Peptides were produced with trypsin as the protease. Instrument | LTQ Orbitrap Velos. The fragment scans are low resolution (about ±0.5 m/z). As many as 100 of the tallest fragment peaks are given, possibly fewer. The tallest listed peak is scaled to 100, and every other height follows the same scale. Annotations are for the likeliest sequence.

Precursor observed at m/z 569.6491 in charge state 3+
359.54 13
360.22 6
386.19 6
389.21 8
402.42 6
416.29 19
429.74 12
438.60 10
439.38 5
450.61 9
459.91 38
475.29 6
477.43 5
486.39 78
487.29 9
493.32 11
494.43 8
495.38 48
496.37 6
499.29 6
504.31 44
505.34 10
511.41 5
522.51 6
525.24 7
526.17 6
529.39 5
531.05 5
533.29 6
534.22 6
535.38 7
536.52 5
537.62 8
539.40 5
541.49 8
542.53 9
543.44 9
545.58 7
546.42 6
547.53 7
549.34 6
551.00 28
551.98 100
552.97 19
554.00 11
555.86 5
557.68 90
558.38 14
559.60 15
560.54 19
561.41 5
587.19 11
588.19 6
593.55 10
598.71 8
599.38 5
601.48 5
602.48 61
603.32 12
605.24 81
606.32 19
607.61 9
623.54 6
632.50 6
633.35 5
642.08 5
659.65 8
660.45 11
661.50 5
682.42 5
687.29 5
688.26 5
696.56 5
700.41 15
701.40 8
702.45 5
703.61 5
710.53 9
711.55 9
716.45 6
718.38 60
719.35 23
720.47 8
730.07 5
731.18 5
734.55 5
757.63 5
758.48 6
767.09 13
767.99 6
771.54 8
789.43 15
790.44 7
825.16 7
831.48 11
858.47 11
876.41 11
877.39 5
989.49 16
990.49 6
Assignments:
389.21	y3
416.29	b7 2+
459.91	b8 2+
486.39	b9-H2O 2+ or y9-H2O 2+
493.32	b4
495.38	y9 2+ or b9 2+
504.31	y4
505.34	y4 M+1
551.98	b10 2+
559.60	y10 2+
602.48	b11 2+
605.24	y5
606.32	y5 M+1
700.41	y6-H2O or b6-H2O
710.53	b13 2+
718.38	y6 or b6
767.09	b14 2+
789.43	y7 or y14 2+
831.48	b7
858.47	y8-H2O
876.41	y8
877.39	y8 M+1
989.49	y9 or b9
Sequences that fit:
1) EHLIPQLSALTDTLR (0.99)
PTMs: none | Chemical formula: C75H127N21O24 | Calculated mass: 1705.9363 Da | Precursor error: -6.3 ppm | Matched intensity: 51% | Bonds covered: 9 of 14 | Residues whose order the peaks leave open: E1-I4, Q6-L7, A9-L10